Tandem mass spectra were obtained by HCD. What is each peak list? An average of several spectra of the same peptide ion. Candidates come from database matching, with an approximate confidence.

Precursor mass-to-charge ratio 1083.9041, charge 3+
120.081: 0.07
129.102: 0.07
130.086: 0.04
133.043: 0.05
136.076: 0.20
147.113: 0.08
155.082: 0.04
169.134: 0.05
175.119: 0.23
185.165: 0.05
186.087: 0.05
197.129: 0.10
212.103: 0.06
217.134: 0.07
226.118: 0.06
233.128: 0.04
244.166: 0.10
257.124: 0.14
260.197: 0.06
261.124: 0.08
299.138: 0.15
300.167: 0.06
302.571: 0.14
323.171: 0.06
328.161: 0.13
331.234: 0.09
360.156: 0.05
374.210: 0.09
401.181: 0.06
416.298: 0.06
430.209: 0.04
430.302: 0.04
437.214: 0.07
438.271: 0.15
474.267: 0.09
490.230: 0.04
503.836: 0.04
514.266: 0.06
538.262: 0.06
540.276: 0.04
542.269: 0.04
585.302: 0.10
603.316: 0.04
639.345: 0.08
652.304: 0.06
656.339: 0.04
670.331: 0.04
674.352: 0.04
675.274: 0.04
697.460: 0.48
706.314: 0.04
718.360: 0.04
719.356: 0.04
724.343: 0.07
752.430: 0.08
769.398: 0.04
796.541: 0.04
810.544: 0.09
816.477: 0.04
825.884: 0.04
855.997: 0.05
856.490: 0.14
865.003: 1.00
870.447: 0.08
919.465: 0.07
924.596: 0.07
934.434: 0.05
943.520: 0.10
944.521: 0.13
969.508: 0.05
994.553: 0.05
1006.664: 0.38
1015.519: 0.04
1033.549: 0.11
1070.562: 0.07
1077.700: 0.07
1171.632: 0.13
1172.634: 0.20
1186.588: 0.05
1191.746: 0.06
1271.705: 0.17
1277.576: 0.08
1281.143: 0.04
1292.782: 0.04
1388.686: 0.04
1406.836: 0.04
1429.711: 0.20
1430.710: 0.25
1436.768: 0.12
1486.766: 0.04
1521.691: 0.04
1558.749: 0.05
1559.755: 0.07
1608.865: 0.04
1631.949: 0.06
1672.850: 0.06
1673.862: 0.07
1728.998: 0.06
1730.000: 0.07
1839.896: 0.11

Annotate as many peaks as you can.
y_1 +K 147.113, y_2 +I 260.197, y_3 +A 331.234, y_4 +V 430.302, y_7 +PGL 697.460, y_8 +I 810.544, y_10 +PV 1006.664, y_10²⁺ 503.836, y_11 +A 1077.700, y_12 +N 1191.746, y_13 +T 1292.782, y_14 +N 1406.836, y_16 +PQ 1631.949, y_16²⁺ 816.477, y_17 +P 1728.998, y_17²⁺ 865.003, b_5 490.230, b_6 +I 603.316, b_7 +A 674.352, b_12 1277.576, b_14 +PF 1521.691, y_1-H2O 129.102, y_1-NH3 130.086, y_17-H2O²⁺ 855.997, y_17-NH3²⁺ 856.490, b_3-H2O 212.103, b_6-H2O 585.302, b_7-H2O 656.339, int. PPQ 323.171, int. PYI 374.210, int. NTNA 401.181, int. PPQN 437.214, int. PGLVA 438.271, int. PPQNT 538.262, int. PPQNTN 652.304, int. PYIAC[Carbamidomethyl]L 718.360, imm. F 120.081, imm. C(cam) 133.043, imm. Y 136.076, y_17 13C 1730.000

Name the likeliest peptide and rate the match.
ASAPYIAC[Carbamidomethyl]LTDNPFPPQNTNAPVIPGLVAIK
Probability correct: 99%

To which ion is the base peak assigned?
The signal at m/z 865.003 corresponds to y_17²⁺, namely the last 17 residues (PPQNTNAPVIPGLVAIK), charge 2+.

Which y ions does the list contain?
y1, y2, y3, y4, y7, y8, y10, y11, y12, y13, y14, y16 and y17.

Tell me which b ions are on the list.
b5, b6, b7, b12 and b14.